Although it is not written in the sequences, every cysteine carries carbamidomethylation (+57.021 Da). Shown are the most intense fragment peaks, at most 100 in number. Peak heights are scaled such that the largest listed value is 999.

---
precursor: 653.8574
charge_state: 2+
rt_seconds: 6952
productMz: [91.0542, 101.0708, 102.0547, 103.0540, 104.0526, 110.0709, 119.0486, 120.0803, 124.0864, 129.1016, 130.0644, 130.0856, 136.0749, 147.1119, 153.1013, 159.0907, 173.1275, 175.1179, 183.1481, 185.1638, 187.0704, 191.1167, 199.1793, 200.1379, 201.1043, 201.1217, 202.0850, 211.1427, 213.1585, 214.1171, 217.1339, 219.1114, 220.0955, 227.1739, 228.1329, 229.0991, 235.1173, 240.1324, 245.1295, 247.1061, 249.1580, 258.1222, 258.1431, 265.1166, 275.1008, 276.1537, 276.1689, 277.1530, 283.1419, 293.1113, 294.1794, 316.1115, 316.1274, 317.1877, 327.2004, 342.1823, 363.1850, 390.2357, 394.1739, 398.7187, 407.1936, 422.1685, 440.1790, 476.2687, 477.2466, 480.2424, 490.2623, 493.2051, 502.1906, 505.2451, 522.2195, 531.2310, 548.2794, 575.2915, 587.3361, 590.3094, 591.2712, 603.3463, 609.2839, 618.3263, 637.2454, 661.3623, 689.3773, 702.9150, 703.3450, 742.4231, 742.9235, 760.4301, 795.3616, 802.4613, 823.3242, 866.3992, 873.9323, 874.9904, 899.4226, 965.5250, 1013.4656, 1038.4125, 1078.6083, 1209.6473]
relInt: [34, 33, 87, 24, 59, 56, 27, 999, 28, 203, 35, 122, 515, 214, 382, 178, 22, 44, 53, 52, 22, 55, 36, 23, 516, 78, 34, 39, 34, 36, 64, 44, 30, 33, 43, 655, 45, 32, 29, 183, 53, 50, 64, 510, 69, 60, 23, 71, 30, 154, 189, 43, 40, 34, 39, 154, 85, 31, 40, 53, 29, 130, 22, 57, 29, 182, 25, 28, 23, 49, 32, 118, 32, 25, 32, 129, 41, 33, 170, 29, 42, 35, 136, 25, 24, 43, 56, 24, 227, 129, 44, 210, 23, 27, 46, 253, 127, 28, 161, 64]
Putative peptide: PMIYLVNLSEK
P(correct): 0.99
Modifications: none
Molecular formula: C60H99N13O17S
Monoisotopic mass: 1305.7003 Da
Precursor mass error: -0.0 ppm
Matched intensity: 39%
Neutral mass: 1305.700 Da
Order taken from the database: none
Fragment annotation: 229.0991 [b_2] | 201.1043 [a_2] | 136.0749 [imm Y] | 965.5250 [y_8] | 147.1119 [y_1] | 129.1016 [y_1-H2O] | 1078.6083 [y_9] | 342.1823 [b_3] | 689.3773 [y_6] | 802.4613 [y_7] | 590.3094 [y_5] | 130.0856 [y_1-NH3] | 102.0547 [imm E] | 363.1850 [y_3] | 258.1431 [y_2-H2O] | 1209.6473 [y_10] | 276.1537 [y_2] | 104.0526 [imm M] | 476.2687 [y_4] | 505.2451 [b_4] | 327.2004 [LVN internal] | 390.2357 [IYL internal] | 477.2466 [a_4] | 618.3263 [b_5] | 490.2623 [YLVN internal]

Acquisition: Sample organism: Sparus aurata. Gilthead seabream were exposed to mild and more intense levels of different stressors (overcrowding, repeated net-handling, hypoxia) in triplicate tanks, with four fish per tank sampled. Skin mucus proteomes were profiled by shotgun proteomics to find minimally invasive stress biomarkers and stress-related pathway changes. Sample details: material: skin mucus; treatment: hypoxia. The proteins had been digested by trypsin. Mass spectrometer used: Q Exactive.